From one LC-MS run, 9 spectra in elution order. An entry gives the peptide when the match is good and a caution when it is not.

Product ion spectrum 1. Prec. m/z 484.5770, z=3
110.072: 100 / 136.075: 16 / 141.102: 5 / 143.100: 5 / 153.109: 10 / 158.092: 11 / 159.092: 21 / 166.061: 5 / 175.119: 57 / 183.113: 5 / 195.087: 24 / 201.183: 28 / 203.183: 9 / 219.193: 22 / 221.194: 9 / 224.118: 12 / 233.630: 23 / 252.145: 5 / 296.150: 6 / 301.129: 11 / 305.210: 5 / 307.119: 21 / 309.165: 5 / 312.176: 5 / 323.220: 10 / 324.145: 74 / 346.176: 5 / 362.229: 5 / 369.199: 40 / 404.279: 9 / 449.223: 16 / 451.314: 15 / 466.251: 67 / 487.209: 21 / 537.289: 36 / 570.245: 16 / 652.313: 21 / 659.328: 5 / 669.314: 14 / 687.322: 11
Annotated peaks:
m/z 175.119: y1
m/z 312.176: y2
m/z 369.199: y3
m/z 466.251: y4
m/z 233.630: y4++
m/z 537.289: y5
m/z 652.313: y6
m/z 324.145: b2
m/z 487.209: b3
m/z 687.322: b5
m/z 158.092: y1-NH3
m/z 449.223: y4-NH3
m/z 570.245: b4-H2O
m/z 669.314: b5-H2O
m/z 296.150: a2
m/z 659.328: a5
m/z 195.087: int. GH
m/z 301.129: int. HY
m/z 110.072: Imm-H
m/z 136.075: Imm-Y
m/z 159.092: Imm-W
Proposed peptide: WHYTVIDAPGHR (0.99)

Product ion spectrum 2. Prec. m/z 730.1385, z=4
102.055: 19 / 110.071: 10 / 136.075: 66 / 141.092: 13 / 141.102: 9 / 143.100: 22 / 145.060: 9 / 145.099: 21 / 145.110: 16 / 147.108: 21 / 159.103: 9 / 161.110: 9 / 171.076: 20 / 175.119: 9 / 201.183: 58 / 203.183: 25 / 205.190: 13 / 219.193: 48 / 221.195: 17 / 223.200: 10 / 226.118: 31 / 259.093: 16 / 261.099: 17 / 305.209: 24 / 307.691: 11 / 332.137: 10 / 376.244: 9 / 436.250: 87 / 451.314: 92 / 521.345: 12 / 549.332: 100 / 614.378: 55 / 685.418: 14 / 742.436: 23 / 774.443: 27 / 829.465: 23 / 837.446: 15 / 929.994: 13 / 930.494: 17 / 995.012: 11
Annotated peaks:
m/z 451.314: y1
m/z 614.378: y2
m/z 307.691: y2++
m/z 685.418: y3
m/z 742.436: y4
m/z 829.465: y5
m/z 436.250: b1
m/z 549.332: b2
m/z 145.060: int. SG
m/z 102.055: Imm-E
m/z 136.075: Imm-Y
m/z 305.209: intact tag
Proposed peptide: (itraq8)-MIPDLTVIRPADGNEC(cam)SGAYK(itraq8) with an M+2 precursor (0.85)

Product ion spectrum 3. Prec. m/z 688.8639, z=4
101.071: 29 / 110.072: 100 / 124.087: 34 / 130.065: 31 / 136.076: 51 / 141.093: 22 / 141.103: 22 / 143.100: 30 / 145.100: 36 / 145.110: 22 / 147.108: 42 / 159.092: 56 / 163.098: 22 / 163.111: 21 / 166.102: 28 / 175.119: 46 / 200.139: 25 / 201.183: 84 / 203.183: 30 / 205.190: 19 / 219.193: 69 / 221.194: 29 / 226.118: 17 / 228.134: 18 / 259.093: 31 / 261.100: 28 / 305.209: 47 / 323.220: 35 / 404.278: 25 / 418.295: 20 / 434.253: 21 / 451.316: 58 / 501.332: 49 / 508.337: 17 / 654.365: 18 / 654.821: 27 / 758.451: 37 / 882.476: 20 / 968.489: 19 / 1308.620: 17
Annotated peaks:
m/z 175.119: y1
m/z 654.365: y6
m/z 968.489: y9
m/z 1308.620: y12
m/z 654.821: y12++
m/z 501.332: b2
m/z 758.451: b4
m/z 101.071: Imm-Q
m/z 110.072: Imm-H
m/z 159.092: Imm-W
Proposed peptide: (itraq8)-PVWAIGTGVTASPQDAQDTHAGIR (0.90)

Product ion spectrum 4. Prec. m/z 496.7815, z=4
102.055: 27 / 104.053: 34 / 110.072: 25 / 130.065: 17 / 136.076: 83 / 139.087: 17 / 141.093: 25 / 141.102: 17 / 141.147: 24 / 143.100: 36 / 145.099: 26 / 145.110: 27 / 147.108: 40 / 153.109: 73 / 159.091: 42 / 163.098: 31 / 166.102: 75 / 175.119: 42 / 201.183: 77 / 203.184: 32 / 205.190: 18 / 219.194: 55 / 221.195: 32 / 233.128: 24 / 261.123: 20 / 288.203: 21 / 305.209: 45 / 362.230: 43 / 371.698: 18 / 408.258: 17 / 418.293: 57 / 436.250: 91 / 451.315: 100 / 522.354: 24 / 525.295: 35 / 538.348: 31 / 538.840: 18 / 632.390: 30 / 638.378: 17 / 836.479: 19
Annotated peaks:
m/z 451.315: y1
m/z 522.354: y2
m/z 362.230: b1
m/z 525.295: b2
m/z 638.378: b3
m/z 136.076: Imm-Y
m/z 305.209: intact tag
Proposed peptide: (itraq8)-GYISPYFITDAK(itraq8) with an M+1 precursor (0.65)

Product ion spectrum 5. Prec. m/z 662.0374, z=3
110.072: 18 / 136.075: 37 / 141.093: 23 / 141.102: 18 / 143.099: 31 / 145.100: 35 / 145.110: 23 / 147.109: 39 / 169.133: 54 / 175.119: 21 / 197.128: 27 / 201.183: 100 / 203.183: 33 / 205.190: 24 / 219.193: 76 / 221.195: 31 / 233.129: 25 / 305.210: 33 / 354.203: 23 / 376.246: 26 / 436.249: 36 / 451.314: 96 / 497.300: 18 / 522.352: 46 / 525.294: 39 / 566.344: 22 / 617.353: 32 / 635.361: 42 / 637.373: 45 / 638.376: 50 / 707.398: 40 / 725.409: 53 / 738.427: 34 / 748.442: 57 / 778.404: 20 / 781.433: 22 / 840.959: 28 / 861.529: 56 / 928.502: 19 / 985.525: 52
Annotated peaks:
m/z 451.314: y1
m/z 522.352: y2
m/z 637.373: y3
m/z 738.427: y4
m/z 525.294: b2
m/z 638.376: b3
m/z 725.409: b4
m/z 985.525: b6
m/z 707.398: b4-H2O
m/z 497.300: a2
m/z 136.075: Imm-Y
m/z 305.210: intact tag
Proposed peptide: (itraq8)-GYISPYFITDAK(itraq8) with an M+1 precursor (0.99)

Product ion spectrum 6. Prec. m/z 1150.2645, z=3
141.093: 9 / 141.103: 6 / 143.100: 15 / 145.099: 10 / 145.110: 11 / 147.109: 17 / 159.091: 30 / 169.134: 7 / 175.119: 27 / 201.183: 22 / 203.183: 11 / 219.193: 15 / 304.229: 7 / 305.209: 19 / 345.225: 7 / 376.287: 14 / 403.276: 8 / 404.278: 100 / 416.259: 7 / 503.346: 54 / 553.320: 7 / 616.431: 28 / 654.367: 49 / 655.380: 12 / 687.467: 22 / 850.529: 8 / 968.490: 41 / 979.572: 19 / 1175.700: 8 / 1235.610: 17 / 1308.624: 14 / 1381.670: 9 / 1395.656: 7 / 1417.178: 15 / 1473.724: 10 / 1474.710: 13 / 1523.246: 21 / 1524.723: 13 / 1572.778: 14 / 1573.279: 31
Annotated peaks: no ion series assigned
Proposed peptide: no peptide assigned

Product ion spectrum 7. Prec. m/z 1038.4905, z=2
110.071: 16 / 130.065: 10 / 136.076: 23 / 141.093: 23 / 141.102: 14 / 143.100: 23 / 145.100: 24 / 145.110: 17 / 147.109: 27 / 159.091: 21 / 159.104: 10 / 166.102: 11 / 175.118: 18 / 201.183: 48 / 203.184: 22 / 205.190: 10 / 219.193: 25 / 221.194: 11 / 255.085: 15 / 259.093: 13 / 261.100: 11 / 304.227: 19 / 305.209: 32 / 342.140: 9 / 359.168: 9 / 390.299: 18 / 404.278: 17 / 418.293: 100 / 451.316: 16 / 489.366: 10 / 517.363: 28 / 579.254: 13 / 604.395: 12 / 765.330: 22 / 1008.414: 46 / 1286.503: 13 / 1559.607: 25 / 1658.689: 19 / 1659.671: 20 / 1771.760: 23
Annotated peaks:
m/z 175.118: y1
m/z 359.168: y3
m/z 579.254: y5
m/z 765.330: y6
m/z 1008.414: y8
m/z 1286.503: y10
m/z 1559.607: y12
m/z 1658.689: y13
m/z 418.293: b1
m/z 517.363: b2
m/z 604.395: b3
m/z 342.140: y3-NH3
m/z 390.299: a1
m/z 489.366: a2
m/z 136.076: Imm-Y
m/z 159.091: Imm-W
m/z 305.209: intact tag
Proposed peptide: (itraq8)-LVSWYDNEWGYSN(-nh3)R (0.75)

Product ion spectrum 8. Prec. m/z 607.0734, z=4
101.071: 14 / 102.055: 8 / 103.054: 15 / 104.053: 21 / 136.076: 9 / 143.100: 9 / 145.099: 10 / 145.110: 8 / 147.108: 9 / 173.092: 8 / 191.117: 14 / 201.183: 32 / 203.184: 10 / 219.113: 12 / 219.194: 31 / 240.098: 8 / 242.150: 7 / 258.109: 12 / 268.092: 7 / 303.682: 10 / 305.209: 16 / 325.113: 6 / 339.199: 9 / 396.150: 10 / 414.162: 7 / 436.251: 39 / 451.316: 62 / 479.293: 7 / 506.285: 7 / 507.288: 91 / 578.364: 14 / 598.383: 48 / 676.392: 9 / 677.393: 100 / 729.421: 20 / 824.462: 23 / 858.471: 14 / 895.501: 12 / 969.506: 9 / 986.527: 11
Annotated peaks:
m/z 451.316: y1
m/z 598.383: y2
m/z 729.421: y3
m/z 858.471: y4
m/z 986.527: y5
m/z 436.251: b1
m/z 507.288: b2
m/z 677.393: b4
m/z 824.462: b5
m/z 895.501: b6
m/z 969.506: y5-NH3
m/z 479.293: a2
m/z 578.364: a3
m/z 173.092: int. TA
m/z 191.117: int. AF-CO
m/z 219.113: int. AF
m/z 240.098: int. QE-H2O
m/z 242.150: int. IQ
m/z 258.109: int. QE
m/z 101.071: Imm-Q
m/z 102.055: Imm-E
m/z 104.053: Imm-M
m/z 305.209: intact tag
Proposed peptide: (itraq8)-MAVAFAGN(deam)STAIQEMFK(itraq8) (0.70) or (itraq8)-MAVAFAGNSTAIQEMFK(itraq8) with an M+1 precursor (0.15)

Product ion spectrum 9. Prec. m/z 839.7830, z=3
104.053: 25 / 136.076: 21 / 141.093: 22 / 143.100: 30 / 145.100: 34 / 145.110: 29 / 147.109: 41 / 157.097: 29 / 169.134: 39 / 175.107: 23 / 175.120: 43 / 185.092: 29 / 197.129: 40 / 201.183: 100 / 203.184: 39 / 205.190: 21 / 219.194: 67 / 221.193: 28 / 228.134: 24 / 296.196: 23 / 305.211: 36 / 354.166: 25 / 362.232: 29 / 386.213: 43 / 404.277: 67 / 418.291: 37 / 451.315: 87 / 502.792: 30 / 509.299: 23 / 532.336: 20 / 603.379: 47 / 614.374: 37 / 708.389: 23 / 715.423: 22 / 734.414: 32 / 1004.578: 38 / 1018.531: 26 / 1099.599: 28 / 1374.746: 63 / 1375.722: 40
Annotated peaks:
m/z 175.120: y1
m/z 386.213: y3
m/z 1004.578: y6
m/z 502.792: y6++
m/z 404.277: b1
m/z 532.336: b2
m/z 603.379: b3
m/z 734.414: b4
m/z 104.053: Imm-M
m/z 305.211: intact tag
Proposed peptide: (itraq8)-VQAMIQEFFN(deam)GK(itraq8)EPNR (0.70)

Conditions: The biological material was derived from Prorocentrum donghaiense. The study asks how temperature changes the proteome of the marine dinoflagellate Prorocentrum donghaiense. Cultures were acclimated semi-continuously at 19, 22, 25 and 28 °C, and two biological replicates per temperature were combined in one iTRAQ 8-plex set that was fractionated before LC-MS/MS. Sample conditions: material: cells; medium: K medium in filtered seawater (30 psu); itraq mix: 19, 22, 25 and 28 °C, two biological replicates each. Proteins were digested with trypsin. Fragment spectra were generated by HCD and measured on Q Exactive.